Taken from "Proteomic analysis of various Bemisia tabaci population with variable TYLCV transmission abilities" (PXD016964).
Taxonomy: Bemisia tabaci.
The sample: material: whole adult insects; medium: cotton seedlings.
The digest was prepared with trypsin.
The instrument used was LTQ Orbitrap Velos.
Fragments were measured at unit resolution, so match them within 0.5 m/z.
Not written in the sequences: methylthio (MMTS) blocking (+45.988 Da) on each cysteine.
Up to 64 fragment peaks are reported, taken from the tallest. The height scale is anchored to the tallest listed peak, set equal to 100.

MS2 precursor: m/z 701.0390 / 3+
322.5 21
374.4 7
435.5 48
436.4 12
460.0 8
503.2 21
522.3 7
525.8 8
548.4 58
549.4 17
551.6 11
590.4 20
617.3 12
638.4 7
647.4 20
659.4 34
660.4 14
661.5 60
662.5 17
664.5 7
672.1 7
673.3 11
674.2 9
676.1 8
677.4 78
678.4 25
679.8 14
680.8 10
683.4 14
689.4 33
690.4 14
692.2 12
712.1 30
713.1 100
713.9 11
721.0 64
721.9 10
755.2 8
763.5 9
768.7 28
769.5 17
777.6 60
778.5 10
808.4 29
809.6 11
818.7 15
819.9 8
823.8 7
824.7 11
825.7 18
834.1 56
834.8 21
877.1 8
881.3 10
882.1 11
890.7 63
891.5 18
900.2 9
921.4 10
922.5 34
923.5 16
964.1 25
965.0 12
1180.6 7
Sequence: ELAHLLPM(ox)EENFLLLFR
Certainty: 0.90
Modified residues: oxidation on M8
Elemental formula: C98H153N23O26S
Calculated mass: 2100.1078 Da
Precursor mass error: -6.0 ppm
Explained intensity: 65%
From protein: EF-hand domain-containing protein (BEMITA_LOCUS4677, A0A9P0F188)
Position in protein: 113-129
Order not shown by the fragments: E1-L6
Matched peaks:
m/z 713.1: y11^2
m/z 677.4: b6
m/z 721.0: b12^2
m/z 890.7: b15^2
m/z 661.5: y5
m/z 777.6: b13^2
m/z 548.4: y4
m/z 834.1: b14^2
m/z 435.5: y3
m/z 922.5: y7
m/z 659.4: b6-18
m/z 808.4: y6
m/z 678.4: b6 iso1
m/z 964.1: b16^2
m/z 647.4: b11^2
m/z 590.4: b10^2
m/z 549.4: y4 iso1
m/z 662.5: y5 iso1
m/z 923.5: y7 iso1
m/z 660.4: b6-18 iso1
m/z 436.4: y3 iso1
m/z 809.6: y6 iso1
m/z 921.4: b8
m/z 525.8: b9^2
m/z 664.5: y10^2
m/z 638.4: b11-18^2
m/z 1180.6: y9